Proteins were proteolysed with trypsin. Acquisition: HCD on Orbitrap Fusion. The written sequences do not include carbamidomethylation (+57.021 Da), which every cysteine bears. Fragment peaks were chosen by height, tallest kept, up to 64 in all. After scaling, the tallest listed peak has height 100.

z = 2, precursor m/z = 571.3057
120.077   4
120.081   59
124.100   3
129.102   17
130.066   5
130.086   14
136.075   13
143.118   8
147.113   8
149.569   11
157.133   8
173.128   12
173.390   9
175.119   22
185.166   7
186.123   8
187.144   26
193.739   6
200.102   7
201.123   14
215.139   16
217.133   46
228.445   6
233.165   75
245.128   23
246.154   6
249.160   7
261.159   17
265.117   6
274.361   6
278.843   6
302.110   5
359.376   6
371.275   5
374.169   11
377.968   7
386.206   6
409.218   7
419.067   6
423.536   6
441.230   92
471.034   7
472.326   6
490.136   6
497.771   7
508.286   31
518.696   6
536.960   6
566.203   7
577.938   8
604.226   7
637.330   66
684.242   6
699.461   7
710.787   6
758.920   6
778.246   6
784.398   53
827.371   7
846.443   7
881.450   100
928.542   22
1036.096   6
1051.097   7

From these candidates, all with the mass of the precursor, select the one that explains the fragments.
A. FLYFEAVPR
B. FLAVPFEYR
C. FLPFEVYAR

FLPFEVYAR, choice C. Series b and y, matched ions: 5 for A, 5 for B and 10 for C.

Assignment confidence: confident, 99%
Fragment ions:
| m/z | ion |
|---|---|
| 120.081 | imm. F |
| 136.075 | imm. Y |
| 175.119 | y(1) |
| 217.133 | int(PF-CO) |
| 233.165 | a(2) |
| 245.128 | int(PF) |
| 246.154 | y(2) |
| 261.159 | b(2) |
| 374.169 | int(PFE) |
| 409.218 | y(3) |
| 441.230 | y(7)++ |
| 497.771 | y(8)++ |
| 508.286 | y(4) |
| 637.330 | y(5) |
| 784.398 | y(6) |
| 881.450 | y(7) |